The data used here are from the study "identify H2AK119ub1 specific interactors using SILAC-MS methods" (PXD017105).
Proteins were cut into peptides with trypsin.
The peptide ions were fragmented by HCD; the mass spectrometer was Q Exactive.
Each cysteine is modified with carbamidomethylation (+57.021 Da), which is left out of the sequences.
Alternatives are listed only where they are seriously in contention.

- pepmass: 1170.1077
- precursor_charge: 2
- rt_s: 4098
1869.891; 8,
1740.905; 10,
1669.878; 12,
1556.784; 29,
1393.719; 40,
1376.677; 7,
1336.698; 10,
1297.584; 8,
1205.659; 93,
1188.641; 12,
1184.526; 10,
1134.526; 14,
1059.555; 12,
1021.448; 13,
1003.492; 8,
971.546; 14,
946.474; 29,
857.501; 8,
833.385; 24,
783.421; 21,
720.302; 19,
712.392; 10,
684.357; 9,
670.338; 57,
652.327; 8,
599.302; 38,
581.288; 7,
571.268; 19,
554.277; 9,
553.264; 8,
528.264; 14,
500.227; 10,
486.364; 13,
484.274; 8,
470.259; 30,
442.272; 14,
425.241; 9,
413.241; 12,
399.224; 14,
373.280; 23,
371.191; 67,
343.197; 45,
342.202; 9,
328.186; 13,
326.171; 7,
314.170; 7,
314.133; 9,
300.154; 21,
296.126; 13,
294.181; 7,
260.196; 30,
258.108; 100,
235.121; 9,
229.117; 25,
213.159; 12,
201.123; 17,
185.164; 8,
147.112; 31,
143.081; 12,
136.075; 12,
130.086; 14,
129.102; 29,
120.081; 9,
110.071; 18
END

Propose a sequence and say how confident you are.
{"AADLVEALYGMPHNNQEIILK": 0.99}

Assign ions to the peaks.
110.071 (imm H) | 129.102 (y1-H2O) | 130.086 (y1-NH3) | 136.075 (imm Y) | 143.081 (b2) | 147.112 (y1) | 185.164 (internal-LV-CO) | 201.123 (internal-DL-CO) | 213.159 (internal-LV) | 229.117 (internal-DL) | 258.108 (b3) | 260.196 (y2) | 300.154 (internal-ADL) | 314.170 (internal-EAL) | 328.186 (internal-DLV) | 342.202 (internal-LVE) | 343.197 (a4) | 371.191 (b4) | 373.280 (y3) | 399.224 (internal-ADLV) | 413.241 (internal-LVEA) | 470.259 (b5) | 484.274 (internal-QEII) | 486.364 (y4) | 581.288 (b6-H2O) | 599.302 (b6) | 652.327 (b7-H2O) | 670.338 (b7) | 720.302 (internal-PHNNQE) | 783.421 (b8) | 857.501 (y7) | 971.546 (y8) | 1188.641 (y10-NH3) | 1205.659 (y10) | 1336.698 (y11) | 1393.719 (y12) | 1556.784 (y13) | 1669.878 (y14) | 1740.905 (y15)